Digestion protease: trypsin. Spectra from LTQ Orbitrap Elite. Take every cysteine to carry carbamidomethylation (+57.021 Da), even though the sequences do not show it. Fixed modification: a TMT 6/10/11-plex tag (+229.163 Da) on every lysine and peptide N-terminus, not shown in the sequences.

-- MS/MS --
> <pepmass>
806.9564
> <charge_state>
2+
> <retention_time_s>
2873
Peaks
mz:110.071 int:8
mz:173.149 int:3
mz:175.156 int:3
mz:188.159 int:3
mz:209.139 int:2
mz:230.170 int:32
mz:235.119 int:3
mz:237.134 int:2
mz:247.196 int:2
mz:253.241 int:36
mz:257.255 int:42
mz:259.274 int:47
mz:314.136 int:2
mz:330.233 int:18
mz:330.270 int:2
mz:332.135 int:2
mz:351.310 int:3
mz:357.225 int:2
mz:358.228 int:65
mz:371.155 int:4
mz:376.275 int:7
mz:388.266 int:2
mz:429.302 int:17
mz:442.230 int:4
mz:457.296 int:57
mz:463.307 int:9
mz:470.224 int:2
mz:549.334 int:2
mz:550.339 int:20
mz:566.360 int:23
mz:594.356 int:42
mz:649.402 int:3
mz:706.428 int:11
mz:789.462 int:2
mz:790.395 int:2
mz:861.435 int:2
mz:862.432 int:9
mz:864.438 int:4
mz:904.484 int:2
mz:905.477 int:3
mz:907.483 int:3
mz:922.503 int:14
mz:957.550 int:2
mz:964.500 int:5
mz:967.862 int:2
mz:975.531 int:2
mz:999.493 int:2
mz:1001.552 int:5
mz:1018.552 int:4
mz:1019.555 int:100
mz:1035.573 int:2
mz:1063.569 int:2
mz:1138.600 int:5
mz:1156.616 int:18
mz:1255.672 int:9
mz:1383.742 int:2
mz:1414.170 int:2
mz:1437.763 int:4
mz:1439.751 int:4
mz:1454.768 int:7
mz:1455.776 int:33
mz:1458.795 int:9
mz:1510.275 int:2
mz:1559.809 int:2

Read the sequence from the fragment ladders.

Charge 2+ and m/z 806.9564 put the neutral mass of the precursor at 1611.898 Da.

The y-ion series, read from the C-terminus, with a start of 19.018 (water plus a proton):
y1 376.275: +357.257 = K(+229.16)
y2 463.307: +87.032 = S
y3 550.339: +87.032 = S
y4 649.402: +99.063 = V
y5 706.428: +57.026 = G
y7 922.503: +216.075 = a gap consistent with D + T, or E + S
y8 1019.555: +97.052 = P
y9 1156.616: +137.061 = H
y10 1255.672: +99.056 = V
From the last y ion to the whole peptide (MH+): 357.23 = Q with the terminal +229.16

In the b series, reading runs from the N-terminus and begins at a proton (1.007):
b1 358.228: +357.221 = Q with the terminal +229.16
b2 457.296: +99.068 = V
b3 594.356: +137.060 = H
b 907.483: +313.127 = a stretch that the mass alone does not identify
b 964.500: +57.017 = G
b 1063.569: +99.069 = V
Between the last b ion and the whole peptide (MH+ - H2O): 531.33 = a stretch that the mass alone does not identify

Combined: QVHP[216.075 Da]GVSSK. These steps give only the mass of each gap.

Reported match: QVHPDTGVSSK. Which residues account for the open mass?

DT weighs 216.075, for the gap of 216.075.
Whole peptide: calculated 1611.899 Da, measured 1611.898.

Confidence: firm
Peak identities: y8 1019.555; b1 358.228; b2 457.296; b3 594.356; cleaved tag 230.170; a3 566.360; y3 550.339; a1 330.233; y9 1156.616; a2 429.302; y7 922.503; y5 706.428; y10 1255.672; y2 463.307; immonium H 110.071; y1 376.275; y9-H2O 1138.600; y8-H2O 1001.552; b7 964.500; int(PDTG) 371.155; int(HP) 235.119; y4 649.402; y7-NH3 905.477; b6 907.483; b8 1063.569; int(VH) 237.134; y6-H2O 789.462; a8 1035.573; int(PDTGV) 470.224; y7-H2O 904.484; int(PDT) 314.136; int(VH-CO) 209.139